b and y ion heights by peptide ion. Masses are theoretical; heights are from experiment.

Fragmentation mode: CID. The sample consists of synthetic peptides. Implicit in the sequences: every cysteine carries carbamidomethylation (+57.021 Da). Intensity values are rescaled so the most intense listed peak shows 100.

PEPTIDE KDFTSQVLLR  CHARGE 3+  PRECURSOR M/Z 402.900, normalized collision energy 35
175.119,53 <y1>
196.102,1 <b3++>
201.147,25 <y3++>
244.129,3 <b2>
246.626,3 <b4++>
250.681,27 <y4++>
288.203,54 <y2>
290.142,5 <b5++>
314.711,40 <y5++>
354.172,43 <b6++>
358.227,11 <y6++>
391.198,74 <b3>
460.248,20 <b8++>
482.285,5 <y8++>
492.245,20 <b4>
500.355,100 <y4>
516.790,8 <b9++>
539.798,6 <y9++>
579.277,35 <b5>
628.414,9 <y5>
707.336,55 <b6>
715.446,1 <y6>
806.404,12 <b7>
816.494,1 <y7>
919.488,1 <b8>
963.562,1 <y8>

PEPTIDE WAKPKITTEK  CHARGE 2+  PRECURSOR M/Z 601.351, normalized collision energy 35
258.124,12 <b2>
276.155,4 <y2>
296.171,1 <y5++>
306.187,1 <b5++>
360.219,1 <y6++>
377.203,4 <y3>
386.219,4 <b3>
408.745,3 <y7++>
413.253,2 <b7++>
463.777,8 <b8++>
472.792,51 <y8++>
478.251,10 <y4>
483.271,4 <b4>
508.311,12 <y9++>
528.298,42 <b9++>
611.366,1 <b5>
719.430,7 <y6>
724.450,14 <b6>
816.483,100 <y7>
825.498,4 <b7>
926.546,9 <b8>
944.578,38 <y8>
1015.615,4 <y9>
1055.588,39 <b9>

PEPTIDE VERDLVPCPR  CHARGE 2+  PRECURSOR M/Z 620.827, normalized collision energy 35
175.119,2 <y1>
229.118,5 <b2>
272.172,7 <y2>
307.169,1 <b5++>
371.207,1 <y6++>
385.219,10 <b3>
405.229,3 <b7++>
432.202,3 <y3>
485.245,13 <b8++>
500.246,36 <b4>
506.771,100 <y8++>
529.255,64 <y4>
533.771,3 <b9++>
571.293,9 <y9++>
613.330,13 <b5>
628.324,14 <y5>
712.399,43 <b6>
741.408,50 <y6>
809.452,3 <b7>
856.435,27 <y7>
969.482,19 <b8>
1012.536,1 <y8>
1066.535,4 <b9>

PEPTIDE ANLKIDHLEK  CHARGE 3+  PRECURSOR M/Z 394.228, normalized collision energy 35
147.113,13 <y1>
186.087,29 <b2>
195.123,1 <y3++>
214.137,1 <b4++>
263.653,28 <y4++>
276.155,5 <y2>
299.171,7 <b3>
321.166,3 <y5++>
328.192,2 <b6++>
377.708,16 <y6++>
389.239,14 <y3>
396.722,1 <b7++>
427.266,1 <b4>
441.756,49 <y7++>
453.264,7 <b8++>
498.298,100 <y8++>
517.785,38 <b9++>
526.298,26 <y4>
540.350,3 <b5>
555.319,43 <y9++>
641.325,10 <y5>
655.377,10 <b6>
754.409,25 <y6>
792.436,4 <b7>
882.504,1 <y7>
905.520,1 <b8>

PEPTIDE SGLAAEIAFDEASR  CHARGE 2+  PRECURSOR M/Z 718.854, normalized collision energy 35
258.145,4 <b3>
262.151,9 <y2>
329.182,7 <b4>
333.188,8 <y3>
398.185,1 <y7++>
400.219,12 <b5>
462.231,22 <y4>
519.249,4 <y9++>
529.262,27 <b6>
577.258,39 <y5>
590.286,6 <y11++>
642.346,45 <b7>
646.828,7 <y12++>
675.338,5 <y13++>
713.383,1 <b8>
724.326,53 <y6>
795.363,100 <y7>
860.451,21 <b9>
908.447,52 <y8>
975.478,11 <b10>
1037.490,37 <y9>
1104.521,7 <b11>
1108.527,25 <y10>
1175.558,17 <b12>
1179.564,9 <y11>
1262.590,7 <b13>
1292.648,1 <y12>

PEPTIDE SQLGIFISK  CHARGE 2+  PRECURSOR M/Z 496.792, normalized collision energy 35
147.113,1 <y1>
216.098,60 <b2>
234.145,11 <y2>
304.194,1 <y5++>
329.182,26 <b3>
347.229,4 <y3>
386.203,3 <b4>
389.247,1 <y7++>
453.276,3 <y8++>
494.297,1 <y4>
499.287,1 <b5>
607.381,6 <y5>
646.356,2 <b6>
664.403,71 <y6>
759.440,6 <b7>
777.487,100 <y7>
846.472,2 <b8>
905.545,1 <y8>

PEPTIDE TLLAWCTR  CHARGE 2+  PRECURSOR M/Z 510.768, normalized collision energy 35
175.119,3 <y1>
215.139,37 <b2>
276.167,5 <y2>
328.223,30 <b3>
347.160,1 <y5++>
399.260,29 <b4>
403.703,36 <y6++>
436.197,20 <y3>
460.245,3 <y7++>
585.340,9 <b5>
622.277,58 <y4>
693.314,64 <y5>
745.370,5 <b6>
806.398,100 <y6>
846.418,4 <b7>
919.482,1 <y7>

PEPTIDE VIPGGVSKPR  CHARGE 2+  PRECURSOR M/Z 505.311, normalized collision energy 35
175.119,1 <y1>
213.160,2 <b2>
272.172,1 <y2>
310.213,1 <b3>
322.198,1 <y6++>
350.709,1 <y7++>
367.234,1 <b4>
399.235,100 <y8++>
418.255,1 <b9++>
424.255,1 <b5>
455.777,1 <y9++>
487.299,2 <y4>
523.324,1 <b6>
586.367,1 <y5>
610.356,1 <b7>
643.389,1 <y6>
700.410,1 <y7>
738.451,1 <b8>
797.463,10 <y8>
835.504,1 <b9>
910.547,1 <y9>

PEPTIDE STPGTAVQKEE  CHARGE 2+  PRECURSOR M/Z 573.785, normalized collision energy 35
189.087,1 <b2>
277.103,1 <y2>
286.140,1 <b3>
343.161,1 <b4>
405.198,4 <y3>
431.219,1 <y8++>
435.738,1 <b9++>
444.209,1 <b5>
479.746,100 <y9++>
500.259,5 <b10++>
515.246,1 <b6>
530.269,1 <y10++>
533.257,3 <y4>
614.314,1 <b7>
632.325,3 <y5>
703.362,2 <y6>
742.373,2 <b8>
804.410,1 <y7>
861.431,1 <y8>
870.468,2 <b9>
958.484,8 <y9>
999.511,3 <b10>

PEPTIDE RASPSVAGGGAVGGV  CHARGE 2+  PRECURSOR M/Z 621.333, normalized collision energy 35
175.108,1 <y2>
228.146,3 <b2>
232.129,11 <y3>
315.178,12 <b3>
331.198,14 <y4>
335.188,1 <b7++>
392.209,1 <b9++>
402.235,4 <y5>
412.230,1 <b4>
420.720,11 <b10++>
456.238,37 <b11++>
459.256,5 <y6>
499.262,8 <b5>
505.773,76 <b12++>
516.278,9 <y7>
534.283,57 <b13++>
562.794,100 <b14++>
573.299,32 <y8>
598.331,55 <b6>
644.336,36 <y9>
669.368,36 <b7>
726.389,10 <b8>
743.405,5 <y10>
783.411,11 <b9>
830.437,1 <y11>
840.432,11 <b10>
911.469,62 <b11>
927.489,19 <y12>
1010.538,67 <b12>
1014.521,5 <y13>
1067.559,7 <b13>
1085.559,1 <y14>
1124.581,2 <b14>